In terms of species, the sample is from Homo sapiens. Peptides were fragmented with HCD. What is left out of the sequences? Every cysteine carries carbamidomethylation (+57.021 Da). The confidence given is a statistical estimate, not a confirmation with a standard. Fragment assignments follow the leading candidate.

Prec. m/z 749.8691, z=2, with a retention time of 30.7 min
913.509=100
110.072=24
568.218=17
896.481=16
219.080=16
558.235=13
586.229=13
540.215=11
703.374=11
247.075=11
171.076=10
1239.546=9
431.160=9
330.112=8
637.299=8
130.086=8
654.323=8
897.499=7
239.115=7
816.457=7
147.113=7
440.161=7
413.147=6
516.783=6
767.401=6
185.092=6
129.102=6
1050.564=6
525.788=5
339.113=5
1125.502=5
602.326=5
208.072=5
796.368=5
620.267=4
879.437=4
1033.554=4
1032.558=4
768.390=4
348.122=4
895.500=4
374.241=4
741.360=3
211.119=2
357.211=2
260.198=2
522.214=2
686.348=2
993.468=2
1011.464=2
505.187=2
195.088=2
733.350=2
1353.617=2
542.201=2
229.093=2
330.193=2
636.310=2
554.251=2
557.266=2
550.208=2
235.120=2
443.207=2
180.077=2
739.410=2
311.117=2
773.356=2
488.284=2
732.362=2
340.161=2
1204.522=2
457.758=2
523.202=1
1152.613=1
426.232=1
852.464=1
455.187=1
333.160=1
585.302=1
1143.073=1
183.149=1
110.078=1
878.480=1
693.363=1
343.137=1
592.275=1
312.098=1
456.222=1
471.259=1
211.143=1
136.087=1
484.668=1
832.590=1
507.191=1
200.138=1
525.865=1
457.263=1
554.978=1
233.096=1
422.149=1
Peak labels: 147.113 (y1), 260.198 (y2), 374.241 (y3), 488.284 (y4), 602.326 (y5), 703.374 (y6), 816.457 (y7), 913.509 (y8), 457.263 (y8^2), 1050.564 (y9), 525.788 (y9^2), 247.075 (b2), 348.122 (b3), 586.229 (b5), 796.368 (b7), 1011.464 (b9), 1125.502 (b10), 1239.546 (b11), 620.267 (b11^2), 129.102 (y1-H2O), 130.086 (y1-NH3), 357.211 (y3-NH3), 471.259 (y4-NH3), 585.302 (y5-NH3), 686.348 (y6-NH3), 895.500 (y8-H2O), 896.481 (y8-NH3), 1032.558 (y9-H2O), 1033.554 (y9-NH3), 516.783 (y9-H2O^2), 330.112 (b3-H2O), 431.160 (b4-H2O), 568.218 (b5-H2O), 554.251 (b10-H2O^2), 219.080 (a2), 558.235 (a5), 741.360 (precursor-NH3^2), 183.149 (internal-PL-CO), 211.119 (internal-TH-CO), 211.143 (internal-PL), 229.093 (internal-NN), 233.096 (internal-MT), 235.120 (internal-HP), 239.115 (internal-TH), 340.161 (internal-TTH), 343.137 (internal-NNN), 426.232 (internal-PLTN), 456.222 (internal-NNNI), 654.323 (internal-PLTNNN), 110.072 (imm H)
Candidate: DMTTHPLTNNNIK
Assignment confidence: 99%
PTMs: none
Chemical formula: C62H103N19O22S
Calculated monoisotopic mass: 1497.7246 Da
Precursor mass error: -0.6 ppm
Matched intensity: 73%
Bonds covered: 11 of 12
Protein: Golgi phosphoprotein 3 (GOLPH3, Q9H4A6)
Residues: 198-210
Residues the ladder does not order: D1-M2